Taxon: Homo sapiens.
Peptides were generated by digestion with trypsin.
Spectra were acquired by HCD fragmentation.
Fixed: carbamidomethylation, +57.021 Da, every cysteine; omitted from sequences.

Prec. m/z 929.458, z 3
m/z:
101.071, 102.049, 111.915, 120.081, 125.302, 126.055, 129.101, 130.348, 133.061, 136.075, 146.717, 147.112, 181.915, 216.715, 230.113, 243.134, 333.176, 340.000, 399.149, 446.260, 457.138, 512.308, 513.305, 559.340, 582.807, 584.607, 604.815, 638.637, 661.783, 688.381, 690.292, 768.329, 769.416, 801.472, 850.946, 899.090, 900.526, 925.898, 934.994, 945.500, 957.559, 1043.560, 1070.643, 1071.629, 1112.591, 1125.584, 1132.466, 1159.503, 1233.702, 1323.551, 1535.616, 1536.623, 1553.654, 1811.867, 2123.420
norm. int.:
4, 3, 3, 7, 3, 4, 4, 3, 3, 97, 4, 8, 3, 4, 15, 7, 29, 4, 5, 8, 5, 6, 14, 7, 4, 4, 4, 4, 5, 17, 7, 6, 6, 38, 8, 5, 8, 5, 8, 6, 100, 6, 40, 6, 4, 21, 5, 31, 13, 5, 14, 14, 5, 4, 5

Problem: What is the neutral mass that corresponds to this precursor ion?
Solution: 2785.352 Da. Working: subtract the proton mass 1.00728 from the m/z, then multiply by 3.

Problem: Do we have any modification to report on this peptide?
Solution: No modification to report.

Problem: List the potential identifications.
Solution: LTGLQQQCDDYGSSYLGVIELIGEK
Confidence: 99%
Runners-up: nothing close

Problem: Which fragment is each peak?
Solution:
147.11 y(1)
333.18 y(3)
446.26 y(4)
559.34 y(5)
688.38 y(6)
801.47 y(7)
900.53 y(8)
957.56 y(9)
1070.64 y(10)
1233.70 y(11)
513.31 b(5)
769.42 b(7)
1159.50 b(10)
1553.65 b(14)
129.10 y(1)-18
1535.62 b(14)-18
1536.62 b(14)-17
243.13 internal-IE
101.07 immonium Q
136.08 immonium Y

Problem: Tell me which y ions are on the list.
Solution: y1, y3, y4, y5, y6, y7, y8, y9, y10 and y11.

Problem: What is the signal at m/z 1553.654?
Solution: m/z 1553.654 corresponds to b(14), i.e. the first 14 residues (LTGLQQQCDDYGSS), charge 1+.

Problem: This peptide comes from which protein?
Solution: EMILIN-2 (EMILIN2, Q9BXX0), residues 348 to 372.